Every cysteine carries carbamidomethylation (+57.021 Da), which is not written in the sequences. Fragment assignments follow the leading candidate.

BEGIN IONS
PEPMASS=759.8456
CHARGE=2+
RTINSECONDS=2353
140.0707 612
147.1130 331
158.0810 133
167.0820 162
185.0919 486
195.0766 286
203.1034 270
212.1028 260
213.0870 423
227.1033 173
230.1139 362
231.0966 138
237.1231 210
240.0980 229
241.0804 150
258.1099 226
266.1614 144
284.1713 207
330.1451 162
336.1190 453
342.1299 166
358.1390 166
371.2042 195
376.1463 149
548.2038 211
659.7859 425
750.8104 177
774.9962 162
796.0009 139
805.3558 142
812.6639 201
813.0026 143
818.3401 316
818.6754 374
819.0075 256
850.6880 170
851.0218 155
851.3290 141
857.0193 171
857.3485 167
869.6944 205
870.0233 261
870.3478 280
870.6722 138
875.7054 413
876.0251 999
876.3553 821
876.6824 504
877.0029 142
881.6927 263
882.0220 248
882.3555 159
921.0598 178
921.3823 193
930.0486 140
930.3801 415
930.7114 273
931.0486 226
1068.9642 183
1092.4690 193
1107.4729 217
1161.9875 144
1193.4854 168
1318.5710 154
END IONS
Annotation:
mz,ion
147.1130,y1
805.3558,y6
1092.4690,y9
1318.5710,y11
659.7859,y11++
Candidate peptides:
* VTPEDTATYYCAK (40%)

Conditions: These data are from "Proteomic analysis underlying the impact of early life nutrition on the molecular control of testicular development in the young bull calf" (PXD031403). Organism of origin: Bos taurus. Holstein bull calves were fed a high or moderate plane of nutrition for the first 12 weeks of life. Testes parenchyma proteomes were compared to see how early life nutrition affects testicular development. Digested with trypsin. For these measurements the instrument was Q Exactive and fragmentation was done by HCD.